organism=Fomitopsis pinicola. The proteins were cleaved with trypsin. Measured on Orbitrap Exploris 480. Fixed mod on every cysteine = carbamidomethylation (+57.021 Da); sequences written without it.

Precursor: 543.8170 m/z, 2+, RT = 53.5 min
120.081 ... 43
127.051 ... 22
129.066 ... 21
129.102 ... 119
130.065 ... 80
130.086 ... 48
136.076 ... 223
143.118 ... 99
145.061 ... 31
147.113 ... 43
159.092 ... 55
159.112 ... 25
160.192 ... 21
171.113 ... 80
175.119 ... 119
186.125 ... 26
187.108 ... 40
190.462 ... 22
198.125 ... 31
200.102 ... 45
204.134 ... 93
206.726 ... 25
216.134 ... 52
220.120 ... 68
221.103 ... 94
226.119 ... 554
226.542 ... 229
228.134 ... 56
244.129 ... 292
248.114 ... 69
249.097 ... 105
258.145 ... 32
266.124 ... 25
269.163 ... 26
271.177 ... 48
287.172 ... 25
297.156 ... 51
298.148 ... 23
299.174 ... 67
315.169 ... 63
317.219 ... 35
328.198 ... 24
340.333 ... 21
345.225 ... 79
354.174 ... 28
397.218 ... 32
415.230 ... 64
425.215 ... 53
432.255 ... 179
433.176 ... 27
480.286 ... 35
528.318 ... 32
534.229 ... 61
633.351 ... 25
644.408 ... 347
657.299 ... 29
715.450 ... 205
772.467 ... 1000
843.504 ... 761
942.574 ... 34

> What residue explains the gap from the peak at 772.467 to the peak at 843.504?
The peaks are 71.037 apart, matching alanine (A) with residue mass 71.037.

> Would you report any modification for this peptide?
Negative.

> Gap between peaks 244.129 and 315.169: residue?
With a residue mass of 71.037, alanine (A) matches the gap of 71.040.

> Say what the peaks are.
127.05 is b2-18; 129.07 is internal AG; 143.12 is internal VA-28; 145.06 is b2; 159.11 is internal SV-28; 171.11 is internal VA; 175.12 is y1; 187.11 is internal SV; 200.10 is internal AGA; 216.13 is a3; 226.12 is b3-18; 228.13 is internal VAG; 244.13 is b3; 258.15 is internal SVA; 271.18 is y2-17; 287.17 is a4; 297.16 is b4-18; 299.17 is internal VAGA; 315.17 is b4; 328.20 is y3-17; 345.23 is y3; 354.17 is b5-18; 415.23 is y4-17; 425.22 is b6-18; 432.26 is y4; 528.32 is y5-17; 644.41 is y6; 715.45 is y7; 772.47 is y8; 843.50 is y9; 942.57 is y10

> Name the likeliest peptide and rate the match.
GSVAGAVISGLR
Estimated confidence: 99%

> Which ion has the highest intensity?
The ion y8 gives the peak at m/z 772.467; it corresponds to the last 8 residues (GAVISGLR), charge 1+.